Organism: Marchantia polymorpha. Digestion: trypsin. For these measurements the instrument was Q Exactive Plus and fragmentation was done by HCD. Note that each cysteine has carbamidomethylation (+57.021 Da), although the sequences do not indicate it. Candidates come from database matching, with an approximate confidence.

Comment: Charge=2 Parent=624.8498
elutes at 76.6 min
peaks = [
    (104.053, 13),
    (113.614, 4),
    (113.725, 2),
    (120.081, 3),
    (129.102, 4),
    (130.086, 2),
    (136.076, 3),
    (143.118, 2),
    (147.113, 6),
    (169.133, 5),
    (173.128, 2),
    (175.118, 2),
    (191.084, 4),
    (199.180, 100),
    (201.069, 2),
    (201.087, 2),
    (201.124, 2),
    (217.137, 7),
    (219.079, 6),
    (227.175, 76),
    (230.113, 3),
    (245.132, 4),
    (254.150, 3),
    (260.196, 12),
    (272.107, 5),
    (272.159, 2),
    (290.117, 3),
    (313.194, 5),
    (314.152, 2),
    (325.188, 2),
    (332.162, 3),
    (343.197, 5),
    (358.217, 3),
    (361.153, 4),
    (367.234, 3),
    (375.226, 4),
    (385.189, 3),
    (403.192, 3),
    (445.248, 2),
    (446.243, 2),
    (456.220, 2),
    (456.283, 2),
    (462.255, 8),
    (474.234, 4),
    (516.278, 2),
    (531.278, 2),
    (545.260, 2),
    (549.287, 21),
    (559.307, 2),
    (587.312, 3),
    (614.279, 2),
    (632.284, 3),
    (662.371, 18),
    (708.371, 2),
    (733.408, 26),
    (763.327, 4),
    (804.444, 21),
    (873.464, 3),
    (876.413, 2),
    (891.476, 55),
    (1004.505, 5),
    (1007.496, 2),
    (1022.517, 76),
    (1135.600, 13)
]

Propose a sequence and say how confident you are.
ILMSAALSSDLK (prob. 0.99)

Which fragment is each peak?
y1 147.11; y2 260.20; y3 375.23; y4 462.26; y5 549.29; y6 662.37; y7 733.41; y8 804.44; y9 891.48; y9^2 446.24; y10 1022.52; y11 1135.60; b2 227.18; b3 358.22; b4 445.25; y1-H2O 129.10; y1-NH3 130.09; y5-H2O 531.28; y9-H2O 873.46; y10-H2O 1004.51; a2 199.18; internal-LS-CO 173.13; internal-MS-CO 191.08; internal-MS-H2O 201.07; internal-LS 201.12; internal-LM-CO 217.14; internal-MS 219.08; internal-SAA 230.11; internal-LM 245.13; internal-ALS-H2O 254.15; internal-MSA-H2O 272.11; internal-ALS 272.16; internal-MSA 290.12; internal-LMS-H2O 314.15; internal-LMS 332.16; internal-SAAL 343.20; internal-MSAA 361.15; imm M 104.05

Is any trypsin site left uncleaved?
No missed sites.

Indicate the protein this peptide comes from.
KOW domain-containing protein (AXG93_3256s1440, A0A176VK13), residues 85 to 96.

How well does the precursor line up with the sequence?
The calculated m/z comes out at 624.8470, for an error of +4.4 ppm.